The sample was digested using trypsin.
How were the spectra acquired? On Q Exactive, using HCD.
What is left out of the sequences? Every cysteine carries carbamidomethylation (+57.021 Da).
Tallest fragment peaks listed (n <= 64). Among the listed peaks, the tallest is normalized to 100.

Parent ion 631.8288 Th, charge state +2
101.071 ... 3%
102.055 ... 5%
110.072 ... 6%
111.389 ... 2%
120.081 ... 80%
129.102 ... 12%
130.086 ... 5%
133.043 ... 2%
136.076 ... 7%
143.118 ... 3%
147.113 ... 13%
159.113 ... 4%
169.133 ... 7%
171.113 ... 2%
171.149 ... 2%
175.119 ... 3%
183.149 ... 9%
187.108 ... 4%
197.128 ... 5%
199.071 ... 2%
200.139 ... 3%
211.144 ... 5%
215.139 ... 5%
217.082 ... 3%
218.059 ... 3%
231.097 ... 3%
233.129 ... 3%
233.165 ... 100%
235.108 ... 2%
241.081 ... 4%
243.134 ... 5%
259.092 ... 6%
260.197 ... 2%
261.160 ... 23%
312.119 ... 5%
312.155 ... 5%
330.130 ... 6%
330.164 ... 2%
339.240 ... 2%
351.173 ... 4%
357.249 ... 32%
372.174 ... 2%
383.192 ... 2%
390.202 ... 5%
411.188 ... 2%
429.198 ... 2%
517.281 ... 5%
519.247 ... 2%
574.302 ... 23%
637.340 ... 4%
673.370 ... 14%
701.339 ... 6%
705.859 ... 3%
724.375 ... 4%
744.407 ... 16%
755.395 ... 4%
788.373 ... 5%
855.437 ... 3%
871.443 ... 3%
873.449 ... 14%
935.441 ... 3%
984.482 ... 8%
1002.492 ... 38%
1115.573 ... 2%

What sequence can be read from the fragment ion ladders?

Precursor m/z 631.8288, charge 2+, neutral mass 1261.643 Da.

We read the y series from the C-terminus, starting from water plus a proton (19.018):
y1 147.113: +128.095 = K
y2 260.197: +113.084 = L/I
y3 357.249: +97.052 = P
y4 517.281: +160.032 = C(+57.02)
y5 574.302: +57.021 = G
y6 673.370: +99.068 = V
y7 744.407: +71.037 = A
y8 873.449: +129.042 = E
y9 1002.492: +129.043 = E
y10 1115.573: +113.081 = L/I
Gap between the last y ion and the whole peptide (MH+): 147.08 = F

b series from the N-terminal end, starting value H+ (1.007):
b2 261.160: +260.153 = maybe F + L/I; order not shown
b3 390.202: +129.042 = E
b4 519.247: +129.045 = E

Answer: the peptide is FIEEAVGCPIK, with calculated mass 1261.638 Da. The masses do not tell L from I, so that choice is not read from the ladders.

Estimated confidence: confident
Ion assignments: {"233.165": "a2", "120.081": "imm. F", "1002.492": "y9", "357.249": "y3", "574.302": "y5", "261.160": "b2", "744.407": "y7", "873.449": "y8", "673.370": "y6", "147.113": "y1", "129.102": "y1-H2O", "183.149": "int PI-CO", "984.482": "y9-H2O", "330.130": "int EEA", "259.092": "int EE", "130.086": "y1-NH3", "243.134": "int IE", "102.055": "imm. E", "211.144": "int PI", "517.281": "y4", "215.139": "int IE-CO", "390.202": "b3", "312.119": "int EEA-H2O", "241.081": "int EE-H2O", "143.118": "int AV-CO", "231.097": "int EE-CO", "218.059": "int GC", "855.437": "y8-H2O", "260.197": "y2", "372.174": "int IEE", "1115.573": "y10", "171.113": "int AV", "133.043": "imm. C(cam)", "429.198": "int EEAV", "519.247": "b4", "339.240": "y3-H2O"}